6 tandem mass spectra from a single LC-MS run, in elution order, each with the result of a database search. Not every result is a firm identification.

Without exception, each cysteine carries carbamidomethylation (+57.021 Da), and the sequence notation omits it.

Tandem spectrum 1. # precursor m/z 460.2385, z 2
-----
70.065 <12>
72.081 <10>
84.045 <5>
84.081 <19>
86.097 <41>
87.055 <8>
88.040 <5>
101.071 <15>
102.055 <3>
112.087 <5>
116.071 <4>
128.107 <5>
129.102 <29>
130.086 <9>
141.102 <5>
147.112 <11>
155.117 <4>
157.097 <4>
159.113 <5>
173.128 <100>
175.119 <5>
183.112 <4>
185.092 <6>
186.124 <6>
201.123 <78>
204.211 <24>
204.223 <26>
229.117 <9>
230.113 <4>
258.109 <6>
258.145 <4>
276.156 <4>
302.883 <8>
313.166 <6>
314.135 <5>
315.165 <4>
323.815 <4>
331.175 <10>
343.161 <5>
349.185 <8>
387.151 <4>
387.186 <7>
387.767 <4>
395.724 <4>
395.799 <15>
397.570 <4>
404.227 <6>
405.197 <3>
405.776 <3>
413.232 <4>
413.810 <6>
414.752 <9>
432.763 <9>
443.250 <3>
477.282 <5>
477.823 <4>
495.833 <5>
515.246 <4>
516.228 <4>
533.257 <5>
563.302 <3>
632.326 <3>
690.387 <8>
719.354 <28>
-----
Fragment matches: 147.112 -> y1 | 276.156 -> y2 | 405.197 -> y3 | 533.257 -> y4 | 632.326 -> y5 | 719.354 -> y6 | 201.123 -> b2 | 129.102 -> y1-H2O | 130.086 -> y1-NH3 | 258.145 -> y2-H2O | 387.186 -> y3-H2O | 515.246 -> y4-H2O | 516.228 -> y4-NH3 | 183.112 -> b2-H2O | 173.128 -> a2 | 230.113 -> QQ[Deamidated]-CO internal | 258.109 -> QQ[Deamidated] internal | 315.165 -> SVQ internal | 387.151 -> QQ[Deamidated]E internal | 72.081 -> V immonium | 84.045 -> E-H2O immonium | 84.081 -> K-NH3 immonium | 86.097 -> L/I immonium | 101.071 -> Q immonium | 102.055 -> E immonium
Leading candidate: SISVQQ[Deamidated]EK - more likely than not; else SISVQ[Deamidated]QEK - less likely
Neutral mass: 918.462 Da

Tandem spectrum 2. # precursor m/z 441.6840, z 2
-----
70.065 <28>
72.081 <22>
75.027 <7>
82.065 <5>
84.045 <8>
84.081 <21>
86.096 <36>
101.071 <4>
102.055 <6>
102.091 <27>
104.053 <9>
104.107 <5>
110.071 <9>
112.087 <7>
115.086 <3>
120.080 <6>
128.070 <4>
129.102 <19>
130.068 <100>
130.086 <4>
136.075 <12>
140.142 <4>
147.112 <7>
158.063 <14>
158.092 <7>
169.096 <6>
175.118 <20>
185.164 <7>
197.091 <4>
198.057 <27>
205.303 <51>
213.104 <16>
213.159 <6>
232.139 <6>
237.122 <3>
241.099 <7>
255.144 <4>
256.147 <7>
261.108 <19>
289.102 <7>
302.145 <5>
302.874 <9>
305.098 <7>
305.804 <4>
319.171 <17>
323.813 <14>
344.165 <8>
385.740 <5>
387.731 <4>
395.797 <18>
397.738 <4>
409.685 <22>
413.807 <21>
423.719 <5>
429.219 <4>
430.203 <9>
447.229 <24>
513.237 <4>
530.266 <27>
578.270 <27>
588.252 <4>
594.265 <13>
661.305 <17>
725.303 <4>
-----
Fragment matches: 175.118 -> y1 | 232.139 -> y2 | 319.171 -> y3 | 447.229 -> y4 | 578.270 -> y5 | 725.303 -> y6 | 158.063 -> b1 | 305.098 -> b2 | 158.092 -> y1-NH3 | 302.145 -> y3-NH3 | 429.219 -> y4-H2O | 430.203 -> y4-NH3 | 661.305 -> y6-CH4SO | 241.099 -> b2-CH4SO | 130.068 -> a1 | 409.685 -> prec-CH4SO++ | 84.045 -> Q-NH3 immonium | 101.071 -> Q immonium | 104.053 -> M immonium | 112.087 -> R-NH3 immonium
Leading candidate: [Delta:H(2)C(2)]-MM[Oxidation]MQSGR - about even; else [Delta:H(2)C(2)]-MMM[Oxidation]QSGR - about even
Neutral mass: 881.353 Da

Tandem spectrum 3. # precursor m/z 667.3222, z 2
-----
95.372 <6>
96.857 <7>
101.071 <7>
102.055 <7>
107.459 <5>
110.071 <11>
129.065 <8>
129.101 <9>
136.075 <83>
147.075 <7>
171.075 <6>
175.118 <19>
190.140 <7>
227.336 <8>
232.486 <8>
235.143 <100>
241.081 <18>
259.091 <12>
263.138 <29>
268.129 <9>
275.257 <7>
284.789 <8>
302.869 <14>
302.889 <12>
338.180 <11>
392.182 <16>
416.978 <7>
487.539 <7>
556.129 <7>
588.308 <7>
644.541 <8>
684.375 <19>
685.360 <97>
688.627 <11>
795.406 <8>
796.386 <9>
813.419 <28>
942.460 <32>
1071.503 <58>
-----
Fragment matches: 175.118 -> y1 | 588.308 -> y5 | 685.360 -> y6 | 813.419 -> y7 | 942.460 -> y8 | 1071.503 -> y9 | 263.138 -> b2 | 392.182 -> b3 | 796.386 -> y7-NH3 | 235.143 -> a2 | 241.081 -> EE-H2O internal | 259.091 -> EE internal | 101.071 -> Q immonium | 102.055 -> E immonium | 136.075 -> Y immonium
Leading candidate: YVEEQPGNLQ[Deamidated]R - about even; else YVEEQPGN[Deamidated]LQR - less likely
Neutral mass: 1332.630 Da

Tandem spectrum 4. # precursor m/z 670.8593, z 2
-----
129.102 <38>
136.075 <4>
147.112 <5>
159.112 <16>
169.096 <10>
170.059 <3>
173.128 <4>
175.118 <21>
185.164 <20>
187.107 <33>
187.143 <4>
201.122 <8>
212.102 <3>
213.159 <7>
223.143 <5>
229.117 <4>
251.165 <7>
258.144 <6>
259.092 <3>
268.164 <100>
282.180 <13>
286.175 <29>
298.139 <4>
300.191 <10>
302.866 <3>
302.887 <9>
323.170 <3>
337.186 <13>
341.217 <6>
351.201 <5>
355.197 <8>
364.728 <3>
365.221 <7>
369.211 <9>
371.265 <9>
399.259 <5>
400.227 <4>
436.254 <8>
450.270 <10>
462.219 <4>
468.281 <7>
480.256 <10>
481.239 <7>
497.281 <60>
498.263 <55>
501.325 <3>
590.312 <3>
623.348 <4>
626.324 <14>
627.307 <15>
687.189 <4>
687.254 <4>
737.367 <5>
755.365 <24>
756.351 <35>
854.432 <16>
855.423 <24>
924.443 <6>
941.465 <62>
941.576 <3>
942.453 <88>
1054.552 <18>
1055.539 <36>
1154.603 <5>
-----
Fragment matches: 175.118 -> y1 | 498.263 -> y4 | 627.307 -> y5 | 756.351 -> y6 | 855.423 -> y7 | 942.453 -> y8 | 1055.539 -> y9 | 1154.603 -> y10 | 187.107 -> b2 | 286.175 -> b3 | 399.259 -> b4 | 480.256 -> y4-H2O | 481.239 -> y4-NH3 | 924.443 -> y8-H2O | 169.096 -> b2-H2O | 268.164 -> b3-H2O | 468.281 -> b5-H2O | 159.112 -> a2 | 371.265 -> a4 | 173.128 -> IS-CO internal | 185.164 -> VI-CO internal | 201.122 -> IS internal | 213.159 -> VI internal | 229.117 -> VE internal | 259.092 -> EE internal | 282.180 -> SVI-H2O internal | 300.191 -> SVI internal
Leading candidate: VSVISVEEPPQ[Deamidated]R - about even; else VSVISVEEPPQR as its M+1 isotope - less likely
Neutral mass: 1339.704 Da

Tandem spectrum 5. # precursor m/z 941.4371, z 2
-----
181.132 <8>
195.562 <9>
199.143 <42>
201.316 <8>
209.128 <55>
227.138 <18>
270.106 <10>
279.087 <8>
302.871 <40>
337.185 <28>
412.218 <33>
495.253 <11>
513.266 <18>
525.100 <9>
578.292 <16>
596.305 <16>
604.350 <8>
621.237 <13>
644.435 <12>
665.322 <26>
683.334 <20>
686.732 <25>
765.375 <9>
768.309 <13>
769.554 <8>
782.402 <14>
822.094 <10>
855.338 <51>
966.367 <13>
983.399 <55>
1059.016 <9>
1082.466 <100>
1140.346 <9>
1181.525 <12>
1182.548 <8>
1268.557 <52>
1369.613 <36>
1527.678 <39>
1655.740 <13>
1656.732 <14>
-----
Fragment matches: 621.237 -> y5 | 768.309 -> y6 | 855.338 -> y7 | 983.399 -> y8 | 1082.466 -> y9 | 1181.525 -> y10 | 1268.557 -> y11 | 1369.613 -> y12 | 1527.678 -> y14 | 1655.740 -> y15 | 227.138 -> b2 | 412.218 -> b4 | 513.266 -> b5 | 966.367 -> y8-NH3 | 209.128 -> b2-H2O | 337.185 -> b3-H2O | 495.253 -> b5-H2O | 596.305 -> b6-H2O | 683.334 -> b7-H2O | 782.402 -> b8-H2O | 199.143 -> a2 | 1656.732 -> y15 iso1
Leading candidate: [Delta:H(2)C(2)]-VTQGTTSVVQSFNRGDC - highly likely
PTMs: an acetaldehyde adduct on the N-terminus | Neutral mass: 1880.860 Da | Order not shown by the fragments: V1-T2, N13-C17

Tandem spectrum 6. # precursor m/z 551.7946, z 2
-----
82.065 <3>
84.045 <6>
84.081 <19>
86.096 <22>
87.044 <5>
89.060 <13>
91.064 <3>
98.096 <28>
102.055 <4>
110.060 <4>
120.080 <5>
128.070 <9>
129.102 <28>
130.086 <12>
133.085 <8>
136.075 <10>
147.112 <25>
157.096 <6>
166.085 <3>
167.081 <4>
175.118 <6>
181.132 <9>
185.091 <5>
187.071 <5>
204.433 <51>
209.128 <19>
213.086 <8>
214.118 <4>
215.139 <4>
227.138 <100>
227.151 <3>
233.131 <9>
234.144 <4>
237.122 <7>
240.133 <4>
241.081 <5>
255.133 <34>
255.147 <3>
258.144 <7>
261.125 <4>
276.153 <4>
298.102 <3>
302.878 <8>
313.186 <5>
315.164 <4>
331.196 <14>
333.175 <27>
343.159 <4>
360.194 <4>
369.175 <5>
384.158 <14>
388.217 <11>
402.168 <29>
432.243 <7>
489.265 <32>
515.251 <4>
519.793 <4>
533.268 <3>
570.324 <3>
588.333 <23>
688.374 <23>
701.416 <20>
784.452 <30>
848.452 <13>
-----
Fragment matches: 147.112 -> y1 | 276.153 -> y2 | 333.175 -> y3 | 432.243 -> y4 | 489.265 -> y5 | 588.333 -> y6 | 701.416 -> y7 | 848.452 -> y8 | 255.133 -> b2 | 402.168 -> b3 | 515.251 -> b4 | 129.102 -> y1-H2O | 130.086 -> y1-NH3 | 258.144 -> y2-H2O | 315.164 -> y3-H2O | 570.324 -> y6-H2O | 784.452 -> y8-CH4SO | 237.122 -> b2-H2O | 384.158 -> b3-H2O | 128.070 -> a1 | 227.138 -> a2 | 519.793 -> prec-CH4SO++ | 157.096 -> VG internal | 187.071 -> GE internal | 214.118 -> GVG internal | 233.131 -> M[Oxidation]I-CO internal | 261.125 -> M[Oxidation]I internal | 313.186 -> VGVG internal | 343.159 -> GVGE internal | 360.194 -> VM[Oxidation]I internal | 84.045 -> E-H2O immonium | 84.081 -> K-NH3 immonium | 86.096 -> L/I immonium | 102.055 -> E immonium
Leading candidate: [Delta:H(2)C(2)]-EVM[Oxidation]IVGVGEK - highly likely
PTMs: an acetaldehyde adduct on the N-terminus and oxidation on M3 | Neutral mass: 1101.575 Da | Order not shown by the fragments: E1-V2

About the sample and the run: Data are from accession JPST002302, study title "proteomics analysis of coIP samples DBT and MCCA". Species of origin: Mus musculus. Conditions of this sample: treatment: anti-DBT antibody pull-down. Enzyme used for proteolysis: trypsin. These are HCD spectra acquired on Q Exactive.